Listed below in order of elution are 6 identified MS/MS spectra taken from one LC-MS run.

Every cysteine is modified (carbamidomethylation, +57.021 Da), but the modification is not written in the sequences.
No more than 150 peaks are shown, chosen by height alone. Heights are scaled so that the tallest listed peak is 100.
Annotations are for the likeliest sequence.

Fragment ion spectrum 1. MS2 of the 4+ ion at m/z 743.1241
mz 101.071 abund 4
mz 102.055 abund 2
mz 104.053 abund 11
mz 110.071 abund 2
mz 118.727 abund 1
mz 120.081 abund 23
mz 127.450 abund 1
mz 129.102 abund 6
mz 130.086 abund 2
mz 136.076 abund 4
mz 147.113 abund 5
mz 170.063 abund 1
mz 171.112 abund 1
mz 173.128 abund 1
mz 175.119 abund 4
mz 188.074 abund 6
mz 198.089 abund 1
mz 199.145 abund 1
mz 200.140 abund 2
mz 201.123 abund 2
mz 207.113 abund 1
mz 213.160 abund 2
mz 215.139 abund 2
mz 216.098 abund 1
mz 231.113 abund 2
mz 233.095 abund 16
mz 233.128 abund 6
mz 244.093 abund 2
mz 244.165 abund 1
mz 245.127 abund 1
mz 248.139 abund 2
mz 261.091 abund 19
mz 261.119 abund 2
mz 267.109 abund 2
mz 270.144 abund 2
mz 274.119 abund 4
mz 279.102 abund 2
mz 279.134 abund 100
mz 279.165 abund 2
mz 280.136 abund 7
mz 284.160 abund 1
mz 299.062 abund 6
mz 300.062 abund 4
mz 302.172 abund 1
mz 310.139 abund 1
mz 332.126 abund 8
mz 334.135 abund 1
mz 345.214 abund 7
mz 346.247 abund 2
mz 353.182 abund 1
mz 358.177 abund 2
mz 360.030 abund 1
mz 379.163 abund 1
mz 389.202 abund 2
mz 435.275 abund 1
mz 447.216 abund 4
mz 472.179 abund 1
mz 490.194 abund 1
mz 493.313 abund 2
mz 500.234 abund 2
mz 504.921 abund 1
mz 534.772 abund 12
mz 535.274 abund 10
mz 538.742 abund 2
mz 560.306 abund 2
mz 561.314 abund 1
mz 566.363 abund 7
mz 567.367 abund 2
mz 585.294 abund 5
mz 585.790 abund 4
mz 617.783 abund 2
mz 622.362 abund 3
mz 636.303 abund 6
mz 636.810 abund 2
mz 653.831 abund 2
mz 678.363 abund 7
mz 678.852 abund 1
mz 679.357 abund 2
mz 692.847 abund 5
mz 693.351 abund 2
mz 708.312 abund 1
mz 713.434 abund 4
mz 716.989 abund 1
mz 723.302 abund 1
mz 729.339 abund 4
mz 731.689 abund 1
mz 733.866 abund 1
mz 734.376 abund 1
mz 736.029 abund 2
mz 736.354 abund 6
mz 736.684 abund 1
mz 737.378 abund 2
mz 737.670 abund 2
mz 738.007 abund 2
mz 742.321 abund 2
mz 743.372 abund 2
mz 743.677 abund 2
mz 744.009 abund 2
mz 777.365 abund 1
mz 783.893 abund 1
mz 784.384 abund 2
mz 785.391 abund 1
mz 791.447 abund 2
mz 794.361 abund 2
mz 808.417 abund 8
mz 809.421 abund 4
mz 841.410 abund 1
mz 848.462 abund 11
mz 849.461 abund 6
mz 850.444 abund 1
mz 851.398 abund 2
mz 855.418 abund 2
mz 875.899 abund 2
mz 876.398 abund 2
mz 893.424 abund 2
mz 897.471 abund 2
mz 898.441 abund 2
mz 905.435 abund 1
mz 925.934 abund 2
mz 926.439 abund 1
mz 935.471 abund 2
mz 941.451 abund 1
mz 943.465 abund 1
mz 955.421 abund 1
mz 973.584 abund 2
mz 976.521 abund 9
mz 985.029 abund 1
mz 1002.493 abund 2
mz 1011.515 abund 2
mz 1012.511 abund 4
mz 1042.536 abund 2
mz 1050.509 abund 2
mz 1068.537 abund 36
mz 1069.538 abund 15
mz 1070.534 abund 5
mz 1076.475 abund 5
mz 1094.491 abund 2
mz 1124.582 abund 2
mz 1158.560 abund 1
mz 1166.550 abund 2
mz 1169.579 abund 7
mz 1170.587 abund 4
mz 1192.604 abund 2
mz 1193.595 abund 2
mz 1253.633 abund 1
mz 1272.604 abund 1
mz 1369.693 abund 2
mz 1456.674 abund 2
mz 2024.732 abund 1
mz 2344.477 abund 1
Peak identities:
y1+ +K: 147.113
y3+ +KA: 346.247
y4+ +F: 493.313
y5+ +E: 622.362
y6+ +D: 737.378
y7+ +A: 808.417
y7+++: 270.144
y9+ +PY: 1068.537
y9++: 534.772
y10+ +T: 1169.579
y10++: 585.294
y12+ +SL: 1369.693
b2+ +ME: 261.091
b3+ +A: 332.126
b8+: 943.465
b9+ +V: 1042.536
b11++ +DN: 636.303
b12++ +L: 692.847
b25+++: 941.451
y1-H2O+: 129.102
y1-NH3+: 130.086
y2-H2O+: 200.140
y2-NH3+: 201.123
y9-H2O+: 1050.509
y14-H2O++: 783.893
y14-NH3++: 784.384
y16-H2O++: 897.471
a2+: 233.095
internal SLT-H2O: 284.160
internal SLT: 302.172
internal SSLT: 389.202
internal PYADEF: 723.302
immonium Q: 101.071
immonium E: 102.055
immonium M: 104.053
immonium F: 120.081
immonium Y: 136.076
y9++ isotope: 535.274
b11++ isotope: 636.810
b12++ isotope: 693.351
y7+ isotope: 809.421
y9+ isotope: 1069.538
y9+ 2nd isotope: 1070.534
y10+ isotope: 1170.587
First choice: MEAVLRENVDNLQSSLTPYADEFKAK picked at isotope +1 [0.99]
Modified residues: none | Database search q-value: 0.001 | Neutral mass: 2968.467 Da (M+1 peak)

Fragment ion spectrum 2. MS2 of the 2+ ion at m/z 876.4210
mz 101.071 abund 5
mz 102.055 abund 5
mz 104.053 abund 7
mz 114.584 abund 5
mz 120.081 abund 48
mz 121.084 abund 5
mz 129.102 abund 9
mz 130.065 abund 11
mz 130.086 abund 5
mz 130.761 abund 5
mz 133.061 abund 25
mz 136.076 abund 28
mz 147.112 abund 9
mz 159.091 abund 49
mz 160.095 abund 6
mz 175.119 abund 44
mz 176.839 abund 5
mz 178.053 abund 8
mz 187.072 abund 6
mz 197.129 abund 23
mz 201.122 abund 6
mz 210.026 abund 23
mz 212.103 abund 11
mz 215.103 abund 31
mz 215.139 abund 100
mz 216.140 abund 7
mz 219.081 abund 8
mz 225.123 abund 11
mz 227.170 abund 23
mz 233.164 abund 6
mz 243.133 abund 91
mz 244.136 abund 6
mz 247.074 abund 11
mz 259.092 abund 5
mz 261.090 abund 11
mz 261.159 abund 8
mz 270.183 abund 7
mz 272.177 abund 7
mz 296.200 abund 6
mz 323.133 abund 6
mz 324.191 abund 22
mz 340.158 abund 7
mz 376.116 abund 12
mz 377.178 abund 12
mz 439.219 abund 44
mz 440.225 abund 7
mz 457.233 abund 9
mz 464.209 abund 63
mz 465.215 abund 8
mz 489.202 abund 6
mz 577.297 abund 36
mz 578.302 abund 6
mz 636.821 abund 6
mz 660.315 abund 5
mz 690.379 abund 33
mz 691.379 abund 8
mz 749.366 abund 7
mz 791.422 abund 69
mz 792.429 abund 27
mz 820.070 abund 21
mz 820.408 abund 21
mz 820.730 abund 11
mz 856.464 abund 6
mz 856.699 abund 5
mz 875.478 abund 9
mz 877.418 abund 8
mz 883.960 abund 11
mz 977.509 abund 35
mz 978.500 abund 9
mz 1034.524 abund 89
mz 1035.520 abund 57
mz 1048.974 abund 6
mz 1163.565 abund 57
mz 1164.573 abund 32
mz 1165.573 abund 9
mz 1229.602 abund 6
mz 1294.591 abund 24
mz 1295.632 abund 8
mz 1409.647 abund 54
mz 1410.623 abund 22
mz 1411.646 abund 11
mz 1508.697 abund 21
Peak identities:
y1+ +R: 175.119
y3+ +SD: 377.178
y4+ +S: 464.209
y5+ +L: 577.297
y6+ +L: 690.379
y7+ +T: 791.422
y8+ +W: 977.509
y9+ +G: 1034.524
y10+ +E: 1163.565
y11+ +M: 1294.591
y12+ +D: 1409.647
y13+ +V: 1508.697
b2+ +EL: 243.133
b4+ +VD: 457.233
b2-H2O+: 225.123
b3-H2O+: 324.191
b4-H2O+: 439.219
a1+: 102.055
a2+: 215.139
internal EG: 187.072
internal LS: 201.122
internal VD: 215.103
internal DM-CO: 219.081
internal DM: 247.074
internal ME: 261.090
internal DME: 376.116
immonium M: 104.053
immonium W: 159.091
immonium W isotope: 160.095
a2+ isotope: 216.140
b2+ isotope: 244.136
b4-H2O+ isotope: 440.225
y4+ isotope: 465.215
y5+ isotope: 578.302
y6+ isotope: 691.379
y7+ isotope: 792.429
y9+ isotope: 1035.520
y10+ isotope: 1164.573
y10+ 2nd isotope: 1165.573
First choice: ELVDMEGWTLLSSDR picked at isotope +1 [0.99]
Modified residues: none | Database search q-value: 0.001 | Neutral mass: 1750.827 Da (M+1 peak)

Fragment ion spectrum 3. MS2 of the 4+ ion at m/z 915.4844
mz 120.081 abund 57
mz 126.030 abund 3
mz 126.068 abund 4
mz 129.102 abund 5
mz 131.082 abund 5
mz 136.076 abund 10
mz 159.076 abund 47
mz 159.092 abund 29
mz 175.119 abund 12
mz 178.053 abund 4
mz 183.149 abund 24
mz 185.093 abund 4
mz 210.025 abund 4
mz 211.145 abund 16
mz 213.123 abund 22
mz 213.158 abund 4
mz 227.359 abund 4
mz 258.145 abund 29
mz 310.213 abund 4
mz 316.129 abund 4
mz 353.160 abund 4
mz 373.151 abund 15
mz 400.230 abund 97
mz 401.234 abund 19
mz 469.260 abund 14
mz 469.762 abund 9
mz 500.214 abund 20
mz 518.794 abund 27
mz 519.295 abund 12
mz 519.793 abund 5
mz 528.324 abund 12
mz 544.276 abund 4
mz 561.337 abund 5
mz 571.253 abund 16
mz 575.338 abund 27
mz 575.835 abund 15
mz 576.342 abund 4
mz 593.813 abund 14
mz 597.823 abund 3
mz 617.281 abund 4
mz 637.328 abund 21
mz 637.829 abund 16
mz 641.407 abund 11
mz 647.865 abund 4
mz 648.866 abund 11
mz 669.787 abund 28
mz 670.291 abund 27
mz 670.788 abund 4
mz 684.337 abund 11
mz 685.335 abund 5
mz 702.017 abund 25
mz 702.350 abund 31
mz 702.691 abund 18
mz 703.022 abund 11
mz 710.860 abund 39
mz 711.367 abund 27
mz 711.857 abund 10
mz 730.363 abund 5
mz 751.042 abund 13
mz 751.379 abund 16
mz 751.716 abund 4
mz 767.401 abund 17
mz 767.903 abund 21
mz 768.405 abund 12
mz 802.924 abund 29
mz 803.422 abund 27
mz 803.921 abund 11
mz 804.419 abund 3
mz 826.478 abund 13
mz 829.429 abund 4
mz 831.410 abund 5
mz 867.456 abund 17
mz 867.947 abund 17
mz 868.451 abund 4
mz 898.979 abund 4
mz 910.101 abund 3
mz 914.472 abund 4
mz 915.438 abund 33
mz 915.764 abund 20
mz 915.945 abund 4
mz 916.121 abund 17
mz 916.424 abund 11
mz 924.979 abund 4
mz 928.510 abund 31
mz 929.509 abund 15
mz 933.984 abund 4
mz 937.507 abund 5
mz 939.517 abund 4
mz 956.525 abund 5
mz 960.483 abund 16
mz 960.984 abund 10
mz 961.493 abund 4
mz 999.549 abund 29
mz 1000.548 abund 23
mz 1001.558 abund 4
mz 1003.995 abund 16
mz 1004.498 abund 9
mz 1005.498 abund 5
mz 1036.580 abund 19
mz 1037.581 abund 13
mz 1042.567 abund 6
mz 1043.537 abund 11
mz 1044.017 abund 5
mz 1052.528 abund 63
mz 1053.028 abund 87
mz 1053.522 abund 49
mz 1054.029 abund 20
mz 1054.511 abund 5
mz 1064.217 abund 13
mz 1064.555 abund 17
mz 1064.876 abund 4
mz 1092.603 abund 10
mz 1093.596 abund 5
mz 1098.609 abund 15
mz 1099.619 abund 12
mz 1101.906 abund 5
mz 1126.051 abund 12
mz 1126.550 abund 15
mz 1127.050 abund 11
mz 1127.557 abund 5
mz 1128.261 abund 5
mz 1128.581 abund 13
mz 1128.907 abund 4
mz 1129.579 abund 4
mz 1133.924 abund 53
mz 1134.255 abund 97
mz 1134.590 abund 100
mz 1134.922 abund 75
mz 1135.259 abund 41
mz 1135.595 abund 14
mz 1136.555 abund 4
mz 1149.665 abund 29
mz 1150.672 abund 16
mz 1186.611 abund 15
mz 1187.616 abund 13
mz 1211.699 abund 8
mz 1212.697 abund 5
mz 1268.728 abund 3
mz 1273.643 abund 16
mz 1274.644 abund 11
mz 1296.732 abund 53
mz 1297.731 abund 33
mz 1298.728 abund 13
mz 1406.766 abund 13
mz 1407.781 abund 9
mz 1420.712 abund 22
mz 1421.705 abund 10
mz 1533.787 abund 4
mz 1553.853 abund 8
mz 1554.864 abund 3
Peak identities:
y1+ +R: 175.119
y4+ +PGA: 400.230
y5+ +K: 528.324
y6+ +L: 641.407
y8+ +GQ: 826.478
y10+ +SE: 1042.567
y12+ +GS: 1186.611
y12++: 593.813
y13+ +S: 1273.643
y13++: 637.328
y14+ +F: 1420.712
y14++: 710.860
y15+ +L: 1533.787
y15++: 767.401
y16++ +A: 802.924
y17++ +E: 867.456
y18++ +W: 960.483
y19++ +S: 1003.995
y20++ +P: 1052.528
y20+++: 702.017
y21++ +F: 1126.051
y21+++: 751.042
y31+++: 1133.924
b2+ +TG: 159.076
b3+ +V: 258.145
b11++: 597.823
b14+ +VLF: 1553.853
y9-H2O+: 937.507
y9-H2O++: 469.260
y20-H2O++: 1043.537
y20-NH3++: 1044.017
a2+: 131.082
internal PI-CO: 183.149
internal PS: 185.093
internal PI: 211.145
internal IV: 213.158
internal VPI: 310.213
internal WE: 316.129
internal PSWE: 500.214
internal PSWEA: 571.253
internal PSWEAL: 684.337
immonium F: 120.081
immonium W: 159.092
y4+ isotope: 401.234
y9-H2O++ isotope: 469.762
y13++ isotope: 637.829
internal PSWEAL isotope: 685.335
y20+++ isotope: 702.350
y14++ isotope: 711.367
y21+++ isotope: 751.379
y21+++ 2nd isotope: 751.716
y15++ isotope: 767.903
y15++ 2nd isotope: 768.405
y16++ isotope: 803.422
y16++ 2nd isotope: 803.921
y16++ 3rd isotope: 804.419
y18++ isotope: 960.984
y18++ 2nd isotope: 961.493
y19++ isotope: 1004.498
y20++ isotope: 1053.028
y20++ 2nd isotope: 1053.522
y20++ 3rd isotope: 1054.029
y21++ isotope: 1126.550
y21++ 2nd isotope: 1127.050
y21++ 3rd isotope: 1127.557
y31+++ isotope: 1134.255
y31+++ 2nd isotope: 1134.590
y31+++ 3rd isotope: 1134.922
y12+ isotope: 1187.616
y13+ isotope: 1274.644
y14+ isotope: 1421.705
b14+ isotope: 1554.864
First choice: TGVPIVNLRDEVLFPSWEALFSGSSEGQLKPGAR picked at isotope +2 [0.99]
Modified residues: none | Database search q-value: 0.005 | Neutral mass: 3657.908 Da (M+2 peak)

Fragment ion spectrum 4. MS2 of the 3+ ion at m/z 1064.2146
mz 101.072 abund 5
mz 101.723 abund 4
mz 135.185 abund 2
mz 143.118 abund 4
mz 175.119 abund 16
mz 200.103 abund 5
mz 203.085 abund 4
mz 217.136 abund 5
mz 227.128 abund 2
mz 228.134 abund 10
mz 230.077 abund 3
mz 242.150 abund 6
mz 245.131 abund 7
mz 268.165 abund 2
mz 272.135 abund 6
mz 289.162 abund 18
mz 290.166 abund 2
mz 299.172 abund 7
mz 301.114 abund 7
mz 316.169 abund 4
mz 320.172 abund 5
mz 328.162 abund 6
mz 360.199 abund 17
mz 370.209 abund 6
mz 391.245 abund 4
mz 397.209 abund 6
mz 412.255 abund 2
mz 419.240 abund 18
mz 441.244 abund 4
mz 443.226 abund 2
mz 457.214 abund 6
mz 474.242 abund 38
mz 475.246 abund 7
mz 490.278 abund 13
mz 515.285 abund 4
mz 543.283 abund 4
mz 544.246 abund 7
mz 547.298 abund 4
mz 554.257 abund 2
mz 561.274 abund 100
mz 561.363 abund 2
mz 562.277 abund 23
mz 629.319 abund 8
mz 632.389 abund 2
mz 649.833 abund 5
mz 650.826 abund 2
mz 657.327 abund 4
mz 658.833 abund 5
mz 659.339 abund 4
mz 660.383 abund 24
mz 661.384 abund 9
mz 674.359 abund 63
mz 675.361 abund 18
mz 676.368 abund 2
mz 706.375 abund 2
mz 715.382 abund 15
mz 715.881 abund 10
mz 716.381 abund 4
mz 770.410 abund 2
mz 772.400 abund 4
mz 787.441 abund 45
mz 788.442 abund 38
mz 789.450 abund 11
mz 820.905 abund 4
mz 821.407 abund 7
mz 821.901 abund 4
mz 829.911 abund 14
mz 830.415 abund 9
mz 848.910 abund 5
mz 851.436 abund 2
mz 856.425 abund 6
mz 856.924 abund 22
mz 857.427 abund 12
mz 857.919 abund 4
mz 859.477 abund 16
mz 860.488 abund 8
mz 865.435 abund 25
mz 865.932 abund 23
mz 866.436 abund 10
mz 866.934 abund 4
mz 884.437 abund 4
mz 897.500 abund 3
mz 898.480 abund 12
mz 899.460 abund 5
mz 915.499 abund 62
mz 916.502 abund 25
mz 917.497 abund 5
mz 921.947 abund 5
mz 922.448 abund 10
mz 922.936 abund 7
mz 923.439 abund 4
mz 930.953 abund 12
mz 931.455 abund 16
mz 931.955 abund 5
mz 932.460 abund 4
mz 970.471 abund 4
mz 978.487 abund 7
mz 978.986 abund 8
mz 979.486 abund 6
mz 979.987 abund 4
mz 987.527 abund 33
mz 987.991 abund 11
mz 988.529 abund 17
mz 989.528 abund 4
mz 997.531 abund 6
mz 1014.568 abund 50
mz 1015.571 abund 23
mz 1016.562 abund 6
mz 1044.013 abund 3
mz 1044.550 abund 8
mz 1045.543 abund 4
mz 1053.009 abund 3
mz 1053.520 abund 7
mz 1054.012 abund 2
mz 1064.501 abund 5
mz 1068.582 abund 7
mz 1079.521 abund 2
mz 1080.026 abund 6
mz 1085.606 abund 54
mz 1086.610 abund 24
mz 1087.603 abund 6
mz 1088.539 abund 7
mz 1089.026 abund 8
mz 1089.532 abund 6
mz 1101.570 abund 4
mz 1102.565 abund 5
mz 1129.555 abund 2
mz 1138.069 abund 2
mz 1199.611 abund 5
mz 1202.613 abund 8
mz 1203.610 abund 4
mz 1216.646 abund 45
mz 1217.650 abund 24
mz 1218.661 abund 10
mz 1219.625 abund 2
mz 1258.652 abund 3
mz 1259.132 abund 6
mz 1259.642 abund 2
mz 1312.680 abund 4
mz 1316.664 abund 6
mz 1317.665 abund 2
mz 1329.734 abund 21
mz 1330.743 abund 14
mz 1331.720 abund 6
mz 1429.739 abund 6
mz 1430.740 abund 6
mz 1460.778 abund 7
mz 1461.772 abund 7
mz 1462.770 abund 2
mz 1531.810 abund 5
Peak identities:
y1+ +R: 175.119
y2+ +N: 289.162
y3+ +A: 360.199
y4+ +N: 474.242
y5+ +S: 561.274
y6+ +L: 674.359
y7+ +L: 787.441
y8+ +Q: 915.499
y9+ +V: 1014.568
y10+ +A: 1085.606
y11+ +M: 1216.646
y12+ +L: 1329.734
y13+ +M: 1460.778
y14+ +A: 1531.810
b2+ +RY: 320.172
b3+ +V: 419.240
b4+ +A: 490.278
b5+ +G: 547.298
b6+ +I: 660.383
b8+ +QA: 859.477
b9+ +Q: 987.527
b10+ +G: 1044.550
b11+ +G: 1101.570
b13+ +TN: 1316.664
b13++: 658.833
b14+ +I: 1429.739
b14++: 715.382
b15++ +N: 772.400
b16++ +D: 829.911
b17++ +A: 865.435
b18++ +M: 930.953
b20++ +LM: 1053.009
b21++ +A: 1088.539
b22++ +V: 1138.069
b24++ +QL: 1258.652
y2-NH3+: 272.135
y4-NH3+: 457.214
y5-NH3+: 544.246
y6-NH3+: 657.327
y7-NH3+: 770.410
y8-NH3+: 898.480
y9-NH3+: 997.531
y10-NH3+: 1068.582
y11-NH3+: 1199.611
b13-H2O++: 649.833
b14-H2O++: 706.375
b16-H2O++: 820.905
b16-NH3++: 821.407
b17-H2O++: 856.425
b17-NH3++: 856.924
b18-H2O++: 921.947
b18-NH3++: 922.448
b19-H2O++: 978.487
b20-H2O++: 1044.013
b21-H2O++: 1079.521
b21-NH3++: 1080.026
b22-NH3++: 1129.555
a3+: 391.245
a6+: 632.389
a10+: 1016.562
internal QA: 200.103
internal AM: 203.085
internal ML-CO: 217.136
internal NI: 228.134
internal ND: 230.077
internal IQ: 242.150
internal ML: 245.131
internal GIQ: 299.172
internal NDA: 301.114
internal AML: 316.169
internal QAQ: 328.162
internal AGIQ: 370.209
internal AVQL: 412.255
internal IQAQ: 441.244
internal TNIN: 443.226
immonium Q: 101.072
y2+ isotope: 290.166
y4+ isotope: 475.246
y5+ isotope: 562.277
b13++ isotope: 659.339
b6+ isotope: 661.384
y6+ isotope: 675.361
y6+ 2nd isotope: 676.368
b14++ isotope: 715.881
b14++ 2nd isotope: 716.381
y7+ isotope: 788.442
y7+ 2nd isotope: 789.450
b16++ isotope: 830.415
b17-NH3++ isotope: 857.427
b8+ isotope: 860.488
b17++ isotope: 865.932
b17++ 2nd isotope: 866.436
b17++ 3rd isotope: 866.934
y8+ isotope: 916.502
b18++ isotope: 931.455
b18++ 2nd isotope: 931.955
b18++ 3rd isotope: 932.460
b19-H2O++ isotope: 978.986
b19-H2O++ 2nd isotope: 979.486
b19-H2O++ 3rd isotope: 979.987
b9+ isotope: 988.529
b9+ 2nd isotope: 989.528
y9+ isotope: 1015.571
y10+ isotope: 1086.610
b11+ isotope: 1102.565
y11+ isotope: 1217.650
y11+ 2nd isotope: 1218.661
b13+ isotope: 1317.665
y12+ isotope: 1330.743
b14+ isotope: 1430.740
y13+ isotope: 1461.772
y13+ 2nd isotope: 1462.770
First choice: RYVAGIQAQGGTNINDAMLMAVQLLSNANR picked at isotope +1 [0.99]
Modified residues: none | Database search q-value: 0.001 | Neutral mass: 3189.622 Da (M+1 peak)

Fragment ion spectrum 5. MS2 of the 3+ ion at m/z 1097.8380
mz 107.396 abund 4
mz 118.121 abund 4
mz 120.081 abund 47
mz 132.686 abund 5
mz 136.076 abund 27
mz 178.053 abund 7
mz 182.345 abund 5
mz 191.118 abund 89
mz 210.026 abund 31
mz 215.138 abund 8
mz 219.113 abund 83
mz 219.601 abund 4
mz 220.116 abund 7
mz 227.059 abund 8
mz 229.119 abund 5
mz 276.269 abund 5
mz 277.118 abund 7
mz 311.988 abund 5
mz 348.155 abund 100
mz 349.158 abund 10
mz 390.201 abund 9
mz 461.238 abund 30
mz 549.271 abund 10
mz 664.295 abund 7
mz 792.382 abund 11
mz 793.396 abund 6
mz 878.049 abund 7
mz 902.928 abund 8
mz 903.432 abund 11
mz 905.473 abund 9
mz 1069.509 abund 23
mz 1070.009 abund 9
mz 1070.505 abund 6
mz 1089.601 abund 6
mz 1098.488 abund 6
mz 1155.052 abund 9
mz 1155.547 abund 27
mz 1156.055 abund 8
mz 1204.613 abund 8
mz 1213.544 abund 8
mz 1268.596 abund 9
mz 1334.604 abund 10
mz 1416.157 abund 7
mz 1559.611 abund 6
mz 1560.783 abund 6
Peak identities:
y4+: 549.271
y5+ +D: 664.295
y6+ +K: 792.382
y7+ +L: 905.473
y9+ +AL: 1089.601
y10+ +D: 1204.613
y13+ +NEL: 1560.783
y15++ +DE: 902.928
y18++ +GYI: 1069.509
y20++ +GN[+0.9840]: 1155.547
y23++ +DQD: 1334.604
y24++ +Y: 1416.157
b2+ +AF: 219.113
b3+ +E: 348.155
b4+ +L: 461.238
y22-NH3++: 1268.596
a2+: 191.118
internal ID: 229.119
internal FE: 277.118
internal FEL: 390.201
immonium F: 120.081
immonium Y: 136.076
b2+ isotope: 220.116
b3+ isotope: 349.158
y15++ isotope: 903.432
y18++ isotope: 1070.009
y18++ 2nd isotope: 1070.505
y20++ isotope: 1156.055
First choice: AFELYDQDGN[+0.9840]GYIDENELDALLKDLCEK [0.90]
Modified residues: deamidation on N10 | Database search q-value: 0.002 | Neutral mass: 3290.492 Da

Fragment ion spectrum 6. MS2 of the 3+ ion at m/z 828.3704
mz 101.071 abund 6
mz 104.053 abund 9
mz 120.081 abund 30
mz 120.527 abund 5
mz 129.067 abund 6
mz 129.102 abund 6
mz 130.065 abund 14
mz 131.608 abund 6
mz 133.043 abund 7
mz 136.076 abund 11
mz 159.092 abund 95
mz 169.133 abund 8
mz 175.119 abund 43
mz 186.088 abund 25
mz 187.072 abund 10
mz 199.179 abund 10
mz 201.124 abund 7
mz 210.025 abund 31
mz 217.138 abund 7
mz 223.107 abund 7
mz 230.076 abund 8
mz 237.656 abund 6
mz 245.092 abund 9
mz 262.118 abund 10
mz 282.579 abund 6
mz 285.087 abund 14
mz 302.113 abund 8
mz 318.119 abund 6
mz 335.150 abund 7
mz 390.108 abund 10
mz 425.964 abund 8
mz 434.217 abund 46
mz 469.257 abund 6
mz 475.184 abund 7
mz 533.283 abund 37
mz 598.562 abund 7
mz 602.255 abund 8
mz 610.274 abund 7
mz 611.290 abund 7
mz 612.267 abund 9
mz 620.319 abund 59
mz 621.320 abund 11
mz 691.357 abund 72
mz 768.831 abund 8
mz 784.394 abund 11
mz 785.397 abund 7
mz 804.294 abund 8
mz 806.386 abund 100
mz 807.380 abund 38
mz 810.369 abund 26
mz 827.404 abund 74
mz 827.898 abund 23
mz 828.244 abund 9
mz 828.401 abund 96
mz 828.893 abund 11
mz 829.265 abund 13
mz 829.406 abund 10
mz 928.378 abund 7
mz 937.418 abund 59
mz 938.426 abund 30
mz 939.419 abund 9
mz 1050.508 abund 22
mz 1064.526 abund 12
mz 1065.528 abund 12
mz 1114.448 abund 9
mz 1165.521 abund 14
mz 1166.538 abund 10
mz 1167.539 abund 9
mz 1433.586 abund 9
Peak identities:
y1+ +R: 175.119
y2+ +C: 335.150
y3+ +V: 434.217
y4+ +V: 533.283
y5+ +S: 620.319
y6+ +A: 691.357
y7+ +D: 806.386
y8+ +M: 937.418
y9+ +L: 1050.508
y10+ +D: 1165.521
b2+ +GQ: 186.088
y2-NH3+: 318.119
b6-H2O+: 611.290
b10-NH3+: 1114.448
internal DA: 187.072
internal TV: 201.124
internal DN: 230.076
internal WD: 302.113
internal CDN: 390.108
internal DLMD: 475.184
immonium Q: 101.071
immonium M: 104.053
immonium C(cam): 133.043
immonium W: 159.092
y5+ isotope: 621.320
y8+ isotope: 938.426
First choice: GQWGTVCDNLWDLMDASVVCR picked at isotope +1 [0.98]
Modified residues: only the fixed ones | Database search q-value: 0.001 | Neutral mass: 2482.089 Da (M+1 peak)

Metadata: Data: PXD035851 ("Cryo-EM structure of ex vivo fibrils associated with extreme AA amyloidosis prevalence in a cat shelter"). Species sampled: Felis catus. Kidney amyloid fibrils extracted by collagenase digestion, Tris-EDTA homogenisation and water extraction; urea/DTT solubilised, alkylated, trypsin digested, C18 cleanup; nanoLC C18 70 min gradient, Q Exactive positive mode, top-10 HCD DDA. Enzyme: trypsin. For these measurements the instrument was Q Exactive and fragmentation was done by HCD.